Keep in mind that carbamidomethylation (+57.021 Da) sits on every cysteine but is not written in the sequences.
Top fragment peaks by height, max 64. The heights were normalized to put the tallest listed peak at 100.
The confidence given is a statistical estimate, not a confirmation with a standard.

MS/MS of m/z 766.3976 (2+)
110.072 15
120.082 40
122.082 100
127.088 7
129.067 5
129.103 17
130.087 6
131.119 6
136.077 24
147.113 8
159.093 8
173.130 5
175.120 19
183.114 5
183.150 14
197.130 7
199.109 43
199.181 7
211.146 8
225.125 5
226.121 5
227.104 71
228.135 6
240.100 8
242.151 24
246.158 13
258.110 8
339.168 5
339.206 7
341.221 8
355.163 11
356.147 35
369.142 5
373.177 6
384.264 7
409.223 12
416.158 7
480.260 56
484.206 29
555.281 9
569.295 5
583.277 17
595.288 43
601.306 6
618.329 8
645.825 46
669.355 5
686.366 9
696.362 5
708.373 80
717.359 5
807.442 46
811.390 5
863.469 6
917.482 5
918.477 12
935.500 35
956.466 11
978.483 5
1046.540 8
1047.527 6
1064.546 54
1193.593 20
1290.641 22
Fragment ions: 708.373 = y6 | 227.104 = internal PE | 480.260 = y4 | 1064.546 = y9 | 807.442 = y7 | 645.825 = y11^2 | 199.109 = internal PE-CO | 595.288 = y5 | 935.500 = y8 | 356.147 = internal PEE | 484.206 = internal PEEQ | 242.151 = b3 | 136.077 = Imm-Y | 1290.641 = y11 | 1193.593 = y10 | 175.120 = y1 | 583.277 = internal PEEQV | 183.150 = internal LP-CO | 246.158 = y2 | 409.223 = y3 | 918.477 = y8-NH3 | 211.146 = internal LP | 341.221 = internal QVL | 258.110 = internal EQ | 1046.540 = y9-H2O | 240.100 = internal EQ-H2O | 339.206 = b4 | 1047.527 = y9-NH3 | 228.135 = internal QV | 917.482 = y8-H2O | 129.067 = b2 | 696.362 = internal PEEQVL
Call: AGLPEEQVLDAYAR
Match probability: 99%
Elemental formula: C67H106N18O23
Monoisotopic mass: 1530.7678 Da
Mass error: +8.4 ppm
Intensity explained: 69%
Observed mass: 1530.781 Da

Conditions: The study's record names Ixodes scapularis and Oryctolagus cuniculus. The study identifies proteins forming the inner core layer of Ixodes scapularis attachment cement, aiming to find targets whose disruption would prevent tick feeding. Cement was isolated by laser-capture microdissection from cryosections of rabbit skin biopsies at sites where adult female ticks had been attached for 6 h or 24 h, and proteins were identified by LC-MS/MS, with unfed tick mouthparts used for comparison. Sample conditions: extract: urea protein extract, trypsin digest. Proteolysis: trypsin. The experiment used Q Exactive HF as its mass spectrometer.